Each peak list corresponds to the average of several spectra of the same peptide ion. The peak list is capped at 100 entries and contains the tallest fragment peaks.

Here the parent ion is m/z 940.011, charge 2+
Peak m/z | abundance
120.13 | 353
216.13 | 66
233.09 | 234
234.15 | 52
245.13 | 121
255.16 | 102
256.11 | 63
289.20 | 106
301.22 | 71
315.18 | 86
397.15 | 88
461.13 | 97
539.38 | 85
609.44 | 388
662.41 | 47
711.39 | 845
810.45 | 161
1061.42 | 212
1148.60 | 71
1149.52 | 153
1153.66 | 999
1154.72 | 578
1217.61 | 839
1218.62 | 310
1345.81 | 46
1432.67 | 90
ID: SVLFSQPM[Oxidation]YVPILVNR
Assignment confidence: 90%
Modifications: oxidation on M8; Chemical formula: C87H139N21O23S; Calculated mass: 1878.0073 Da; Cleavages seen: 6 of 15; Stretches of unproven order: S1-F4, P7-Y9, P11-V14, N15-R16
Annotation: {"y6": 711.39, "y10": 1217.61, "y10^2": 609.44, "imm(F)": 120.13, "y10 M+1": 1218.62, "y7": 810.45, "y2": 289.20, "y12": 1432.67, "b6": 662.41, "y11": 1345.81}

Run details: Source species: Zea mays. Note that fragmentation was by HCD. Fragments were measured at unit resolution, so match them within 0.5 m/z.